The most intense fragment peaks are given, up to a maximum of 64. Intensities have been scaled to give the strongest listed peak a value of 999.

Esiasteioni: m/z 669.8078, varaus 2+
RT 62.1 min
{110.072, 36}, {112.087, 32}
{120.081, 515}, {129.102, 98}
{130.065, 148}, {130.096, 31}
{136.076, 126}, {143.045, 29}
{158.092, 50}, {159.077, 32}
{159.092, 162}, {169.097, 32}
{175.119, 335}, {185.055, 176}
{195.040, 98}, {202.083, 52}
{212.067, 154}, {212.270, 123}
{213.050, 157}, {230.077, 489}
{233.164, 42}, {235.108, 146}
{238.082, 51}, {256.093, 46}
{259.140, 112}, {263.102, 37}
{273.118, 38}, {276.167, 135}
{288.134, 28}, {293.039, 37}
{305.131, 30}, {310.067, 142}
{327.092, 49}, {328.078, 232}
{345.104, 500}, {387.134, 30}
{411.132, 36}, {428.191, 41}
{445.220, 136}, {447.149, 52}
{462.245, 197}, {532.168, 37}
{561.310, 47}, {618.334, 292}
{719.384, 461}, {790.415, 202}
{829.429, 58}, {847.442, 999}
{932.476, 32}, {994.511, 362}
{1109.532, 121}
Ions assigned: 175.119 -> y1 | 276.167 -> y2 | 462.245 -> y3 | 561.310 -> y4 | 618.334 -> y5 | 719.384 -> y6 | 790.415 -> y7 | 847.442 -> y8 | 994.511 -> y9 | 1109.532 -> y10 | 230.077 -> b2 | 345.104 -> b3 | 158.092 -> y1-NH3 | 259.140 -> y2-NH3 | 445.220 -> y3-NH3 | 829.429 -> y8-H2O | 212.067 -> b2-H2O | 213.050 -> b2-NH3 | 327.092 -> b3-H2O | 328.078 -> b3-NH3 | 532.168 -> b5-NH3 | 202.083 -> a2 | 159.077 -> internal-TG | 235.108 -> internal-DF-CO | 263.102 -> internal-DF | 288.134 -> internal-WT | 112.087 -> imm(R-NH3) | 120.081 -> imm(F) | 159.092 -> imm(W)
Putative peptide: DNDFGATGVWTR
Confidence: 99%
Lower-ranked matches: none close
Mods: none | Chemical formula: C58H83N17O20 | Monoisotopic mass: 1337.6000 Da | Mass error: +0.8 ppm | Share of listed intensity explained: 81% | Backbone bonds with an ion: 10 of 11 | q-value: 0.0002 | Stretches of unproven order: D1-N2

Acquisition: In terms of species, the sample is from Hyphomicrobium sp. MC8b. Sample conditions: strain: MC8b; material: cells; medium: mineral minimal medium; time: exponential phase; genome: PRJEB40967. Digestion was done with trypsin. Instrument | Q Exactive HF.